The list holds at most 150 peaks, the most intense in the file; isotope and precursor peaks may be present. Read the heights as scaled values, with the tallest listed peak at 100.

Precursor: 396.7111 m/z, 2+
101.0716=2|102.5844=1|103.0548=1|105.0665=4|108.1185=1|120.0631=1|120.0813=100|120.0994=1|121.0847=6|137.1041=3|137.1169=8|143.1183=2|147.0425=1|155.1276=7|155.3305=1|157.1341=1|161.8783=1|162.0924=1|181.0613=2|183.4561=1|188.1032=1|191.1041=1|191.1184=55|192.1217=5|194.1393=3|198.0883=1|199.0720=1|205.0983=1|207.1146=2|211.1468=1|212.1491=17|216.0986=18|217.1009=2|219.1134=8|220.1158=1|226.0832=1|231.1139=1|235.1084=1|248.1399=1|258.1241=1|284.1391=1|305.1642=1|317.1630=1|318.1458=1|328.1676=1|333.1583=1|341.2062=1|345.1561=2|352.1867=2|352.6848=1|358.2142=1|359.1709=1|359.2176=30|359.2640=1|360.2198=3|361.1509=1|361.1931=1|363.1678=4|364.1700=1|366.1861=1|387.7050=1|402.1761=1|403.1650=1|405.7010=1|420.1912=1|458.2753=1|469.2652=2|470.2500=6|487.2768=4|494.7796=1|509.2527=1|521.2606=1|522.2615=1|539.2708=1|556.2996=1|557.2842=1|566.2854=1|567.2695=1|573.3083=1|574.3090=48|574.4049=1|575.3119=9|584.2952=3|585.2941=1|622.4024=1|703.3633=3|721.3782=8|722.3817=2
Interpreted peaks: 155.1276 y1, 212.1491 y2, 359.2176 y3, 487.2768 y4, 574.3090 y5, 721.3782 y6, 361.1931 y6²⁺, 219.1134 b2, 137.1169 y1-H2O, 194.1393 y2-H2O, 341.2062 y3-H2O, 469.2652 y4-H2O, 470.2500 y4-NH3, 556.2996 y5-H2O, 557.2842 y5-NH3, 703.3633 y6-H2O, 352.1867 y6-H2O²⁺, 191.1184 a2, 387.7050 p-H2O²⁺, 188.1032 internal SQ-CO, 198.0883 internal SQ-H2O, 205.0983 internal FG, 207.1146 internal FS-CO, 216.0986 internal SQ, 235.1084 internal FS, 333.1583 internal QFG, 345.1561 internal FSQ-H2O, 363.1678 internal FSQ, 420.1912 internal SQFG, 101.0716 imm Q, 120.0813 imm F, 121.0847 imm F iso1, 192.1217 a2 iso1, 217.1009 internal SQ iso1, 220.1158 b2 iso1, 352.6848 y6-H2O²⁺ iso1, 360.2198 y3 iso1, 364.1700 internal FSQ iso1, 575.3119 y5 iso1, 722.3817 y6 iso1
Shortlist: {"AFSQFGK(+8.01)": "99%"}
Calculated monoisotopic mass: 791.4057 Da | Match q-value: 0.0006 | Protein match: Heterogeneous nuclear ribonucleoprotein Q (SYNCRIP, O60506) | Precursor neutral mass: 791.408 Da

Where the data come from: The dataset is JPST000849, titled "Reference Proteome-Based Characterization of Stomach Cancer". Organism(s): Homo sapiens. Sample conditions: strain: SNU-5; material: cells; health: stomach cancer; fraction: fraction 7. Digestion: trypsin. MS instrument: Q Exactive | fragmentation: HCD.